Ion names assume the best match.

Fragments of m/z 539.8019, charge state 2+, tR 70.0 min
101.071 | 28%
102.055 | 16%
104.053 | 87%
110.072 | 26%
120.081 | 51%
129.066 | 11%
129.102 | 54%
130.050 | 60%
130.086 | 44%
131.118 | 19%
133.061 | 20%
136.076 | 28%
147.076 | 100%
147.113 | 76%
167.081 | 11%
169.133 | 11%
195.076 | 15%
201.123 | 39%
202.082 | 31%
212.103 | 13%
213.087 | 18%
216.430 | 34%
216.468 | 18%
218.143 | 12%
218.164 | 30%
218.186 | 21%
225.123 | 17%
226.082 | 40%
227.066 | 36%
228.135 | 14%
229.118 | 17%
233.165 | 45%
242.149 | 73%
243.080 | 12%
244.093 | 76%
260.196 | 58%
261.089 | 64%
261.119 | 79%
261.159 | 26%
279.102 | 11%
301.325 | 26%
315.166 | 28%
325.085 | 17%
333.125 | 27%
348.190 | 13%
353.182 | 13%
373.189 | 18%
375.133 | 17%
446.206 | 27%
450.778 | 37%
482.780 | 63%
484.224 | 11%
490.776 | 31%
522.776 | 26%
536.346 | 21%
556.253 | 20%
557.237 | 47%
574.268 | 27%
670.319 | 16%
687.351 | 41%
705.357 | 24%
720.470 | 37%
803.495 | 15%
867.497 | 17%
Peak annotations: 147.113 (y1+ +K) | 260.196 (y2+ +L) | 536.346 (y4+ +YI) | 720.470 (y6+ +AL) | 867.497 (y7+ +M[Oxidation]) | 482.780 (y8++ +P) | 212.103 (b2+ +NP) | 129.102 (y1-H2O+) | 130.086 (y1-NH3+) | 450.778 (y8-CH4SO++) | 195.076 (b2-NH3+) | 348.190 (int(ALY)) | 104.053 (imm M) | 136.076 (imm Y)
First choice: NPM[Oxidation]ALYILK (99%)
Modified residues: oxidation on M3
Elemental formula: C50H83N11O13S
Precursor error: -0.0 ppm
Protein: Hepatic and glial cell adhesion molecule (Hepacam, Q640R3)
Location: 308-316
Taxon: Mus musculus
Observed mass: 1077.589 Da
Order taken from the database: A4-L5, Y6-I7

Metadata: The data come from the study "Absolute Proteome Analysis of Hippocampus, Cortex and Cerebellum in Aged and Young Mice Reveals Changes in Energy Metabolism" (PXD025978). Sample origin: Mus musculus. Conditions of this sample: strain: C57BL/10J; extract: SDS lysate, MED FASP LysC and trypsin digest. Digestion protease: trypsin. Setup: Q Exactive HF, HCD.